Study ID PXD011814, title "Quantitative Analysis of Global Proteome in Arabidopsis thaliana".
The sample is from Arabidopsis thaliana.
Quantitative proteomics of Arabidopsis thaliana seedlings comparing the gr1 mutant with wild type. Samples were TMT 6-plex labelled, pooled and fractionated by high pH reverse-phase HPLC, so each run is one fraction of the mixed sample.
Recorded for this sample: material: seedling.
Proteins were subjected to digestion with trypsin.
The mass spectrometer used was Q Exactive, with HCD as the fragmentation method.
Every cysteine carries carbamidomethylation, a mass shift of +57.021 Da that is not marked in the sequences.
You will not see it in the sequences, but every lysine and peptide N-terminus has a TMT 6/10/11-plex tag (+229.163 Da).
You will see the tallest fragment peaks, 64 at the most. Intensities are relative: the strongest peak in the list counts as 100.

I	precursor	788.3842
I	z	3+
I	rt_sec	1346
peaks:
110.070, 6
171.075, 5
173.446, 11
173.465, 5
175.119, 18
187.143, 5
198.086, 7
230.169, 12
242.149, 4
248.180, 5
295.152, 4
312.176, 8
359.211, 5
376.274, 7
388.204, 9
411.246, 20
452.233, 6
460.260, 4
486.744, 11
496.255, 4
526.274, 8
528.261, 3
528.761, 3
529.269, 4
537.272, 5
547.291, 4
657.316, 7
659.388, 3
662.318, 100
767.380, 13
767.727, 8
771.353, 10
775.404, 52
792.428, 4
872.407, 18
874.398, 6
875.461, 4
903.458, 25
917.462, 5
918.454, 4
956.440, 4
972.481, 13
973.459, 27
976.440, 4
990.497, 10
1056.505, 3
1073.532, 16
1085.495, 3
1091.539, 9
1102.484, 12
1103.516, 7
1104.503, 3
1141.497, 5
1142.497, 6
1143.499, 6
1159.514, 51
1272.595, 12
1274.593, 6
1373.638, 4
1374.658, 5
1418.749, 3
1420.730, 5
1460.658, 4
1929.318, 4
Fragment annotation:
  175.119 y1 +R
  312.176 y2 +H
  411.246 y3 +V
  526.274 y4 +D
  657.316 y5 +M
  771.353 y6 +N
  872.407 y7 +T
  973.459 y8 +T
  1102.484 y9 +E
  1159.514 y10 +G
  1272.595 y11 +L
  1373.638 y12 +T
  1460.658 y13 +S
  359.211 b1 +E
  460.260 b2 +T
  547.291 b3 +S
  662.318 b4 +D
  775.404 b5 +L
  903.458 b6 +Q
  990.497 b7 +S
  1091.539 b8 +T
  295.152 y2-NH3
  956.440 y8-NH3
  1141.497 y10-H2O
  1142.497 y10-NH3
  972.481 b7-H2O
  1073.532 b8-H2O
  875.461 a6
  242.149 LQ internal
  110.070 immonium H
  230.169 tag ion
  1143.499 y10-NH3 13C
Best match: ETSDLQSTLGETTNMDVHR
Probability: 99%
Modified residues: only the fixed ones
Molecular formula: C93[13C]4H160N27[15N]O38S
Error: +1.4 ppm
Explained intensity: 74%
Bond coverage: 18 of 18
Residues the ladder does not order: none